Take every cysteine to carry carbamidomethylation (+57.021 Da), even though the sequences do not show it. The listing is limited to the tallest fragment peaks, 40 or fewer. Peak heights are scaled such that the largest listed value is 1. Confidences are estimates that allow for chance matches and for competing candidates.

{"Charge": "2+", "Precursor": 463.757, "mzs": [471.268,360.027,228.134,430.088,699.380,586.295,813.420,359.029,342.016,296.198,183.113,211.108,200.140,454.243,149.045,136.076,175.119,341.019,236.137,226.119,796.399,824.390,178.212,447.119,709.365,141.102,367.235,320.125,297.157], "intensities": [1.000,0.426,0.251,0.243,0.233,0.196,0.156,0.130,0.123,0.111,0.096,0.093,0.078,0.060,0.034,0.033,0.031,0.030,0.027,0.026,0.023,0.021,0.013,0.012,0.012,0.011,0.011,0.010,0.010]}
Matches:
1. LNIDPQAR 0.99
Mods: none | Matched intensity: 62% | Observed mass: 925.499 Da
Peak assignments:
471.268  y_4
228.134  b_2
699.380  y_6
586.295  y_5
813.420  y_7
211.108  b_2-NH3
200.140  a_2
454.243  y_4-NH3
175.119  y_1
236.137  y_4^2+
226.119  int(PQ)
796.399  y_7-NH3
297.157  int(PQA)

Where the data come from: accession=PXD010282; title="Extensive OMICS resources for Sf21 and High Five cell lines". Species in the dataset: Spodoptera frugiperda and Trichoplusia ni. Sample conditions: strain: High Five; material: cells; extract: tryptic peptides, high pH reversed-phase prefractionated; method: MaxQuant Andromeda peak list, HCD FTMS. The digesting enzyme was trypsin. The peak lists were processed by MaxQuant, which moves fragments of known charge to their 1+ m/z.